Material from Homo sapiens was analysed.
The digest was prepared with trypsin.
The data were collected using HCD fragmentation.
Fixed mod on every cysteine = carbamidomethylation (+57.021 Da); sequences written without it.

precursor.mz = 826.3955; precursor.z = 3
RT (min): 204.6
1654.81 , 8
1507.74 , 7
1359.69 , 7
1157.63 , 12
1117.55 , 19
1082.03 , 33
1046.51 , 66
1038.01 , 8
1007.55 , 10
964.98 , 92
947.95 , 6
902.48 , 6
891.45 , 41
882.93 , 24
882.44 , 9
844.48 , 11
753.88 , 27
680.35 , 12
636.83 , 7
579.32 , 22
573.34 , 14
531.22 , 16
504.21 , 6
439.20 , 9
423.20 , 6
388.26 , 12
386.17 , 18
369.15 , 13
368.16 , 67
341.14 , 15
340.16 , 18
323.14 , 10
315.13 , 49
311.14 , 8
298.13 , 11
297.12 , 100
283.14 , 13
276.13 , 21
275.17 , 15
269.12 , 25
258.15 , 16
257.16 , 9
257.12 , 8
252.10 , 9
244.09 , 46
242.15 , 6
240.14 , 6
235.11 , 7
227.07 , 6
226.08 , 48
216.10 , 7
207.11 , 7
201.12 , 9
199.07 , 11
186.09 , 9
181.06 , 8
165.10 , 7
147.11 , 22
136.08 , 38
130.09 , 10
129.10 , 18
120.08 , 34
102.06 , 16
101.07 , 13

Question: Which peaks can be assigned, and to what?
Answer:
mz,ion
297.12,b3-H2O
964.98,y16^2
368.16,b4-H2O
1046.51,y17^2
315.13,b3
226.08,b2-H2O
244.09,b2
891.45,y15^2
136.08,imm(Y)
120.08,imm(F)
1082.03,y18^2
753.88,y13^2
882.93,y15-NH3^2
579.32,y10^2
147.11,y1
276.13,internal FQ
1117.55,y19^2
129.10,y1-H2O
386.17,b4
531.22,b5-H2O
258.15,y2-NH3
102.06,a1
275.17,y2
573.34,y5
283.14,internal YF-CO
101.07,imm(Q)
388.26,y3
1157.63,y10
680.35,y12^2
130.09,y1-NH3
186.09,internal NA
882.44,y15-H2O^2
439.20,internal YFQ
257.16,y2-H2O
1038.01,y17-NH3^2
311.14,internal YF
257.12,internal NAA
235.11,internal AY
207.11,internal AY-CO
1359.69,y12
216.10,a2
636.83,y11^2
242.15,internal QL
227.07,b2-NH3

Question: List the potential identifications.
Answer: ENAAYFQFFSDVREAEGQLQK, probability 0.99

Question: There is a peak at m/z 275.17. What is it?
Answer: The peak at m/z 275.17 comes from y2, that is, the last 2 residues (QK), charge 1+.

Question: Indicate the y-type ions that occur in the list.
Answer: y1, y2, y3, y5, y10, y11, y12, y13, y15, y16, y17, y18 and y19.